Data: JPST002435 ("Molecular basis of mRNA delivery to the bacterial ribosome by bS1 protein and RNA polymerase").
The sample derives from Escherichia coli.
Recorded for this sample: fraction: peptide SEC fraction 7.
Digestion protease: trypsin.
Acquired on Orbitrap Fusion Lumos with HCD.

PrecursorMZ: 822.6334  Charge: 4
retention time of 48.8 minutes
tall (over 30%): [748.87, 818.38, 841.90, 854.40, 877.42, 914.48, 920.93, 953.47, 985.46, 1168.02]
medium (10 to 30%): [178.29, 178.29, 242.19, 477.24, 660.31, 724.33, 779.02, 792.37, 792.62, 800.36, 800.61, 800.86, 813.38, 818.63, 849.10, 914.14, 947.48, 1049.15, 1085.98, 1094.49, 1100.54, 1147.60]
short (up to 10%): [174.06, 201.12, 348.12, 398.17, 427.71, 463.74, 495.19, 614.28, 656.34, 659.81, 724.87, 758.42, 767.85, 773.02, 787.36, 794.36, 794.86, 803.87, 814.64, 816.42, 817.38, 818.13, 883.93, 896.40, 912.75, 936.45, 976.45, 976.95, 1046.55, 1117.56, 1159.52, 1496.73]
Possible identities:
- AAGEKPENGVFW(+31.99)ESAGEGEYTVADITKEDR 40%
Precursor neutral mass: 3286.504 Da
Explained peaks:
841.90,y15(2+)
920.93,y17(2+)
1168.02,y20(2+)
854.40,b9
953.47,b10
877.42,y16(2+)
818.38,prec-NH3(4+)
985.46,y18(2+)
748.87,y13(2+)
818.63,prec-NH3(4+) isotope
1094.49,y19(2+)
779.02,y20(3+)
724.33,b13(2+)
1100.54,b11
1085.98,y19-NH3(2+)
660.31,b12(2+) isotope
1049.15,y28(3+)
947.48,y8
477.24,b10(2+)
813.38,y14(2+)
1147.60,y10
659.81,b12(2+)
495.19,internal-FW(+31.99)E
976.95,y18-H2O(2+) isotope
1046.55,y9
896.40,b17(2+)
1159.52,y20-NH3(2+)
794.86,b15-NH3(2+)
348.12,internal-W(+31.99)E
818.13,prec-H2O(4+)
976.45,y18-H2O(2+)
201.12,internal-TV
794.36,b15-H2O(2+)
936.45,b10-NH3
427.71,b9(2+)
398.17,internal-PENG
767.85,b14(2+)
1496.73,y13